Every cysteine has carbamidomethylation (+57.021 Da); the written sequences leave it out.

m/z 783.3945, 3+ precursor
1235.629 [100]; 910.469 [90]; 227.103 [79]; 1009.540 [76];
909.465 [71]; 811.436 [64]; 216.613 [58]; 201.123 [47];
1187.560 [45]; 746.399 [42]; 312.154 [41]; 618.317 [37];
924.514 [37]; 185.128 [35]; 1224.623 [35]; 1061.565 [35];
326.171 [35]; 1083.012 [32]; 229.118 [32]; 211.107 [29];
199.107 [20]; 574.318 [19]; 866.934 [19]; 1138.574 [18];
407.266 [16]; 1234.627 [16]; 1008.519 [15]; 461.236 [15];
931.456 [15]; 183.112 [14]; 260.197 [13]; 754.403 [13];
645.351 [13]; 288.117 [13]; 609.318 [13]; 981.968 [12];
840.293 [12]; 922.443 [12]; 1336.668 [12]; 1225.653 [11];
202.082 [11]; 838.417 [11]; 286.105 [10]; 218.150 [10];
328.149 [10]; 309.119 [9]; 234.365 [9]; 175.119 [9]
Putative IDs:
#1 AISNTEGLNSHYHIGPSYFLK [confident, 99%]
Mass error: +0.8 ppm
Bonds covered: 12 of 20
Species: Streptococcus mutans
Measured neutral mass: 2347.162 Da
Ions assigned: 260.197 y2, 407.266 y3, 754.403 y6, 811.436 y7, 924.514 y8, 1061.565 y9, 1224.623 y10, 838.417 y14++, 866.934 y15++, 931.456 y16++, 981.968 y17++, 185.128 b2, 922.443 y16-H2O++, 288.117 int. TEG
Apparently also in the isolation window: EVTPEVYTAIQDAK, 2+, precursor 782.40. Ions: 229.118 b2, 574.318 y5, 645.351 y6, 746.399 y7, 909.465 y8, 1008.519 y9, 1234.627 y11

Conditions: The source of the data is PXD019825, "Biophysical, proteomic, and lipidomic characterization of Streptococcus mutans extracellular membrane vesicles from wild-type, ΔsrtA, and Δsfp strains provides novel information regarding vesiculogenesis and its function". This one is from Streptococcus mutans serotype C. Recorded for this sample: material: cytoplasmic membrane; medium: Terleckyj defined medium; genotype: srtA deletion. Proteolysis: trypsin. Tandem mass spectra were obtained on Q Exactive HF.